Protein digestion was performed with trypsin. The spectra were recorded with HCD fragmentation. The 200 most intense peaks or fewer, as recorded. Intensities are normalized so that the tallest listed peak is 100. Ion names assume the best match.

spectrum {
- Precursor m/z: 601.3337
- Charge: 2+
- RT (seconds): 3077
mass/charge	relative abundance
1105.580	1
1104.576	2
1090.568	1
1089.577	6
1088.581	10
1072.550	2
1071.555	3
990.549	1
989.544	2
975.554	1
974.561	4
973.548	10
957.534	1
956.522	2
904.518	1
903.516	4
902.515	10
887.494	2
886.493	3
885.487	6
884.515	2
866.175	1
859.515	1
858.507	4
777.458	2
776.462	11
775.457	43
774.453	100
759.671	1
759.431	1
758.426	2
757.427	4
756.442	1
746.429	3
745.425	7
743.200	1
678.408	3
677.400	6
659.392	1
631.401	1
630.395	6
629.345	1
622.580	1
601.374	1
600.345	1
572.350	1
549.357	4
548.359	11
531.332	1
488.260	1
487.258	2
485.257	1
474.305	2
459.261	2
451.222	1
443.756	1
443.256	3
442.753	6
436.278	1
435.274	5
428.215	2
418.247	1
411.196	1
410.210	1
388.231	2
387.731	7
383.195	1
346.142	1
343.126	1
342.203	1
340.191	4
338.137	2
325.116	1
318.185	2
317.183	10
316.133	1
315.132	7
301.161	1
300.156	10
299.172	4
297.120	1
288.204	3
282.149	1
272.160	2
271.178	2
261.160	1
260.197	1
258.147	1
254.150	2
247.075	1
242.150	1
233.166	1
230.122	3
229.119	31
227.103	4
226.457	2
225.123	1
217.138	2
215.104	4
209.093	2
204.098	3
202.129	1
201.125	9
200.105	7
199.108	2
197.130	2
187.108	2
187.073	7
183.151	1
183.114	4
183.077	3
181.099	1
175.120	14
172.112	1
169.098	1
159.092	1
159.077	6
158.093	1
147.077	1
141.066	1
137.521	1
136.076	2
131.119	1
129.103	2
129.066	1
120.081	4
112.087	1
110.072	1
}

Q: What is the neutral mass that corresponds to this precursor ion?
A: 1200.653 Da = 2 × (m/z − 1.00728).

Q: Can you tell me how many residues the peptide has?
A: 10 residues in total.

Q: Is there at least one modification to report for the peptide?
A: No modifications to list.

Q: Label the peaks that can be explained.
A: y1 = 175.12, y2 = 288.20, y3 = 435.27, y4 = 548.36, y5 = 677.40, y6 = 774.45, y6^2 = 387.73, y7 = 902.52, y8 = 973.55, y9 = 1088.58, b2 = 229.12, b3 = 300.16, b4 = 428.22, y1-17 = 158.09, y2-17 = 271.18, y3-17 = 418.25, y4-17 = 531.33, y5-18 = 659.39, y6-18 = 756.44, y6-17 = 757.43, y7-17 = 885.49, y7-18^2 = 442.75, y8-17 = 956.52, y9-17 = 1071.56, b3-18 = 282.15, b4-18 = 410.21, a2 = 201.13, a3 = 272.16, DA-28 internal = 159.08, DA internal = 187.07, PE-28 internal = 199.11, AQ internal = 200.11, PE-18 internal = 209.09, PE internal = 227.10, LF-28 internal = 233.17, LF internal = 261.16, DAQ internal = 315.13, PEL internal = 340.19, PELF internal = 487.26, PELFI internal = 600.35, imm(R-17) = 112.09, imm(F) = 120.08, a2 13C = 202.13, b2 13C = 230.12, b3 13C = 301.16, DAQ internal 13C = 316.13, y6^2 13C = 388.23, y3 13C = 436.28, y7-18^2 13C = 443.26, y7-18^2 13C2 = 443.76, PELF internal 13C = 488.26, y4 13C = 549.36, y5 13C = 678.41, y6-17 13C = 758.43, y6-17 13C2 = 759.43, y6 13C = 775.46, y6 13C2 = 776.46, y6 13C3 = 777.46, y7-17 13C = 886.49, y7-17 13C2 = 887.49, y7 13C = 903.52, y7 13C2 = 904.52, y9-17 13C = 1072.55, y9 13C = 1089.58

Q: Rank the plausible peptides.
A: LDAQPELFIR
How sure: 99%

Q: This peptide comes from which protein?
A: Heat shock protein 90 (Hsp90.1-D1, F4Y591), residues 67 to 76; it is shared, with other genes numbering 6.

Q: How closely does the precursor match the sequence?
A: We calculate m/z 601.3324, so the error is +2.1 ppm.